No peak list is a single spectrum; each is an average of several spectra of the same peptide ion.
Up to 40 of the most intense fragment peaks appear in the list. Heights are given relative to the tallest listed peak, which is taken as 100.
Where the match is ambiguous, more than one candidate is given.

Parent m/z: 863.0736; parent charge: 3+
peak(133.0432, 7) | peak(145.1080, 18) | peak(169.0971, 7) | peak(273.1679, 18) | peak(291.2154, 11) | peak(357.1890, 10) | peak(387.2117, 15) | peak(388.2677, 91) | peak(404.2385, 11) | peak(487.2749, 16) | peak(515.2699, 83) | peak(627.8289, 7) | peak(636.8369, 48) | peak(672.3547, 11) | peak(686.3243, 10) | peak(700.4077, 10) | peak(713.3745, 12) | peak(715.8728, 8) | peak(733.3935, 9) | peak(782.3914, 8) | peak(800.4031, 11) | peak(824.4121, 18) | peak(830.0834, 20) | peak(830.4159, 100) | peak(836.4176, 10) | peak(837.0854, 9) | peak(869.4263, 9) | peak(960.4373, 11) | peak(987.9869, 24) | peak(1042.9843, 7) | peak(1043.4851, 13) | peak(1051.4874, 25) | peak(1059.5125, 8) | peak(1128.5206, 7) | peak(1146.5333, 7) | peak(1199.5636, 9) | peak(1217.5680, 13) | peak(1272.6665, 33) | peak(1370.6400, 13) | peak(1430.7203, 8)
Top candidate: (itraq4)-QNQPTSC(cam)VSAPASSETSRS(ph)PK(itraq4) (moderate, 80%) or (itraq4)-QNQPTSC(cam)VSAPASSETS(ph)RSPK(itraq4) (very weak, 10%)
Peak identities under the best match:
peak(133.0432, 7) (immonium C(cam)) | peak(145.1080, 18) (cleaved tag) | peak(169.0971, 7) (internal AP) | peak(273.1679, 18) (b1) | peak(291.2154, 11) (y1) | peak(357.1890, 10) (?) | peak(387.2117, 15) (b2) | peak(388.2677, 91) (y2) | peak(404.2385, 11) (?) | peak(487.2749, 16) (a3) | peak(515.2699, 83) (b3) | peak(627.8289, 7) (?) | peak(636.8369, 48) (y11-H3PO4^2) | peak(672.3547, 11) (y12-H3PO4^2) | peak(686.3243, 10) (?) | peak(700.4077, 10) (?) | peak(713.3745, 12) (b5) | peak(715.8728, 8) (y13-H3PO4^2) | peak(733.3935, 9) (?) | peak(782.3914, 8) (b6-H2O) | peak(800.4031, 11) (b6) | peak(824.4121, 18) (?) | peak(830.0834, 20) (?) | peak(830.4159, 100) (p-H3PO4^3) | peak(836.4176, 10) (?) | peak(837.0854, 9) (?) | peak(869.4263, 9) (?) | peak(960.4373, 11) (b7) | peak(987.9869, 24) (y18-H3PO4^2) | peak(1042.9843, 7) (?) | peak(1043.4851, 13) (?) | peak(1051.4874, 25) (b19-H3PO4^2) | peak(1059.5125, 8) (?) | peak(1128.5206, 7) (b9-H2O) | peak(1146.5333, 7) (b9) | peak(1199.5636, 9) (b10-H2O) | peak(1217.5680, 13) (b10) | peak(1272.6665, 33) (y11-H3PO4) | peak(1370.6400, 13) (y11) | peak(1430.7203, 8) (?)

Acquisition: Sample species: Mus musculus. MS2 fragmentation method: HCD.